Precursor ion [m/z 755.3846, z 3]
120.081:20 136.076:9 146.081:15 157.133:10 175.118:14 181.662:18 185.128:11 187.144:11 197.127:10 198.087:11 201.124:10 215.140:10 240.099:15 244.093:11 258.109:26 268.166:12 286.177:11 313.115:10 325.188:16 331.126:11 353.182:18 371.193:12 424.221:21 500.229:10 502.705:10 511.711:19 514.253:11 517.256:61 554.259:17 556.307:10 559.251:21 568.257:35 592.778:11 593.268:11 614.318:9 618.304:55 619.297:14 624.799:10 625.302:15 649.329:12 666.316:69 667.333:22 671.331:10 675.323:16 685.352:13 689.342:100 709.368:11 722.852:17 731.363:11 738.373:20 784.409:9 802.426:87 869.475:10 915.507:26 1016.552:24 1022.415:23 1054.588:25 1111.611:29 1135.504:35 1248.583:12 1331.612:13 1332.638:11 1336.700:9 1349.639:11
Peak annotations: 689.342 -> y7, 802.426 -> y8, 666.316 -> b11-H2O++, 517.256 -> y5, 618.304 -> y6, 1135.504 -> b9, 568.257 -> b9++, 915.507 -> y9, 1016.552 -> y10, 1022.415 -> b8, 559.251 -> b9-H2O++, 120.081 -> imm(F), 511.711 -> b8++, 722.852 -> b12-H2O++, 675.323 -> b11++, 175.118 -> y1, 1331.612 -> b11-H2O, 1248.583 -> b10, 268.166 -> int(ATL-H2O), 187.144 -> int(TL-CO), 185.128 -> int(IA), 286.177 -> int(ATL), 1349.639 -> b11, 157.133 -> int(IA-CO), 197.127 -> int(TL-H2O), 215.140 -> int(TL), 671.331 -> y7-H2O, 624.799 -> b10++, 500.229 -> y5-NH3, 502.705 -> b8-H2O++, 784.409 -> y8-H2O
Matches:
1. FC[Carbamidomethyl]C[Carbamidomethyl]RPEATLLTLIATPMGGR (0.90)
Elemental formula: C97H162N28O28S3; Precursor mass error: +2.0 ppm; Matched intensity: 62%; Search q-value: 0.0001; Neutral mass: 2263.132 Da; Order not fixed by the main ion series: F1-T8, P16-G19

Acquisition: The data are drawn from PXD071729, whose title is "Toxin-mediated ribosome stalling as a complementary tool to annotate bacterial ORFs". The origin of the sample is Mycobacterium tuberculosis H37Rv. Digestion enzyme: trypsin. Tandem mass spectra were obtained on Orbitrap Eclipse.